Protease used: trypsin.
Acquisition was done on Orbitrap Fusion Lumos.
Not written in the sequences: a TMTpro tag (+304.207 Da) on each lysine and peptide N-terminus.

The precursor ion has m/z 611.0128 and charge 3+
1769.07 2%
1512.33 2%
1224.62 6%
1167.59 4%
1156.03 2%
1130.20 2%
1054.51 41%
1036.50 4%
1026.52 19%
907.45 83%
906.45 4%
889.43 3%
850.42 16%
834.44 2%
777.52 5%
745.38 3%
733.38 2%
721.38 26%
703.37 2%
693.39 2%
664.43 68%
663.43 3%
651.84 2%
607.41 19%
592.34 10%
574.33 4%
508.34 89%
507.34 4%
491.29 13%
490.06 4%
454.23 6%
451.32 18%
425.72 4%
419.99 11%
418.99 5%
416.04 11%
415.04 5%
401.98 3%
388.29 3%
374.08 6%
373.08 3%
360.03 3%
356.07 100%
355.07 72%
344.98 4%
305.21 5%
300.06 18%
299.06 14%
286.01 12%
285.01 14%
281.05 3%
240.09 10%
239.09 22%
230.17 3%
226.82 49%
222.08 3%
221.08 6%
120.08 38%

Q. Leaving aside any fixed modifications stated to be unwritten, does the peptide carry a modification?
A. No, none.

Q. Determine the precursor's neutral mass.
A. Applying (m/z − 1.00728) × 3 yields 1830.017 Da.

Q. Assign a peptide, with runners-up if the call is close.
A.
  WTEEGFIGVGK | 0.99

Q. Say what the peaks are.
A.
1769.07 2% [?]
1512.33 2% [?]
1224.62 6% [b(8)]
1167.59 4% [b(7)]
1156.03 2% [?]
1130.20 2% [?]
1054.51 41% [b(6)]
1036.50 4% [b(6)-H2O]
1026.52 19% [a(6)]
907.45 83% [b(5)]
906.45 4% [?]
889.43 3% [b(5)-H2O]
850.42 16% [b(4)]
834.44 2% [?]
777.52 5% [y(5)]
745.38 3% [?]
733.38 2% [?]
721.38 26% [b(3)]
703.37 2% [b(3)-H2O]
693.39 2% [a(3)]
664.43 68% [y(4)]
663.43 3% [?]
651.84 2% [?]
607.41 19% [y(3)]
592.34 10% [b(2)]
574.33 4% [b(2)-H2O]
508.34 89% [y(2)]
507.34 4% [?]
491.29 13% [b(1)]
490.06 4% [?]
454.23 6% [?]
451.32 18% [y(1)]
425.72 4% [?]
419.99 11% [?]
418.99 5% [?]
416.04 11% [?]
415.04 5% [?]
401.98 3% [?]
388.29 3% [?]
374.08 6% [?]
373.08 3% [?]
360.03 3% [?]
356.07 100% [?]
355.07 72% [?]
344.98 4% [?]
305.21 5% [cleaved tag]
300.06 18% [?]
299.06 14% [?]
286.01 12% [?]
285.01 14% [?]
281.05 3% [?]
240.09 10% [?]
239.09 22% [?]
230.17 3% [?]
226.82 49% [?]
222.08 3% [?]
221.08 6% [?]
120.08 38% [imm(F)]